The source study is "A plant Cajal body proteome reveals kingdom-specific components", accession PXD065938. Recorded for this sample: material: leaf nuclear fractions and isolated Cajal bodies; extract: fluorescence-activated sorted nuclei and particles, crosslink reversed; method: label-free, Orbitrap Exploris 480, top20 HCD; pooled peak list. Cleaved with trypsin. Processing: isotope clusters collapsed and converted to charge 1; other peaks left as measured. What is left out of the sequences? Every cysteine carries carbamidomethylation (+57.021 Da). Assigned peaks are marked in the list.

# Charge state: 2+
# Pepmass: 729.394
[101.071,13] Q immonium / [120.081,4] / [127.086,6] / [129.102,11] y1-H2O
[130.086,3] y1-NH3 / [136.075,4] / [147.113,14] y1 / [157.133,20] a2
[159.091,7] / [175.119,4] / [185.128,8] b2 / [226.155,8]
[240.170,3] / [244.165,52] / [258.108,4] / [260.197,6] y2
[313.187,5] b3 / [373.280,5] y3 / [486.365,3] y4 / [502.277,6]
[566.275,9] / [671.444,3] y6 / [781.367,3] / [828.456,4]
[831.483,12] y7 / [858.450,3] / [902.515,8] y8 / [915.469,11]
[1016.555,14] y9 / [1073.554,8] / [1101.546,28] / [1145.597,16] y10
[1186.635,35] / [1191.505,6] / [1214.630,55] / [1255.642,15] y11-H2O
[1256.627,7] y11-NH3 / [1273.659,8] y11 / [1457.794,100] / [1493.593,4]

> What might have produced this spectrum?
AIQENACNALLLK
Probability correct: 0.99
Not ruled out: none found

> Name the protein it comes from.
phosphopyruvate hydratase (LOC104228059, A0A1U7WN97, Nicotiana sylvestris), residues 374 to 386; number of other genes with the same peptide: 1.

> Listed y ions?
y1, y2, y3, y4, y6, y7, y8, y9, y10 and y11.

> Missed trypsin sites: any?
No missed cleavages.